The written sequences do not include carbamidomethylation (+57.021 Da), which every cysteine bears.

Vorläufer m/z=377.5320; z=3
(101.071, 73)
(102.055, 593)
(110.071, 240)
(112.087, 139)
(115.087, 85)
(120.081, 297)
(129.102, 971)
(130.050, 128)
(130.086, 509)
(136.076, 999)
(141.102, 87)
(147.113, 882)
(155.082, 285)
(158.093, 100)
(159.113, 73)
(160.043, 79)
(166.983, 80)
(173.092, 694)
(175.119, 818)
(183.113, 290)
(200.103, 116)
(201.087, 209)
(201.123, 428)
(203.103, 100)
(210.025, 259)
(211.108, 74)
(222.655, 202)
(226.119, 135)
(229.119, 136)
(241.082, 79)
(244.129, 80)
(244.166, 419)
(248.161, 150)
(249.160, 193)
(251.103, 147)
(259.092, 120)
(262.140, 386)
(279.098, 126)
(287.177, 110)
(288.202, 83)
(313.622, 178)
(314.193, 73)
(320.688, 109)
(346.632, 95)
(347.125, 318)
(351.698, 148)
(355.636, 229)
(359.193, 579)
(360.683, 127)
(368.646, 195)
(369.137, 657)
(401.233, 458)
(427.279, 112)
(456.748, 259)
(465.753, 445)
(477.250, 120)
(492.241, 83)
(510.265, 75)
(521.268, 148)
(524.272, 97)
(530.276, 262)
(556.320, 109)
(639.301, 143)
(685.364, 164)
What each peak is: 175.119 = y1 +R; 222.655 = y3 2+ +IR; 287.177 = y4 2+ +E; 351.698 = y5 2+ +E; 401.233 = y6 2+ +V; 465.753 = y7 2+ +E; 530.276 = y8 2+ +E; 201.087 = b2 +AE; 158.093 = y1-NH3; 314.193 = y2-NH3; 427.279 = y3-NH3; 556.320 = y4-NH3; 685.364 = y5-NH3; 456.748 = y7-H2O 2+; 521.268 = y8-H2O 2+; 173.092 = a2; 102.055 = immonium E; 112.087 = immonium R-NH3
Peptide call: AEEVEEIRR
P(correct): 0.99
Monoisotopic mass: 1129.5728 Da; Error: +1.3 ppm; Share of listed intensity explained: 31%; Neutral mass: 1129.574 Da; Residues whose order the peaks leave open: I7-R8

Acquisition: Digestion protease: trypsin. Fragment spectra were generated by HCD and measured on Q Exactive Plus.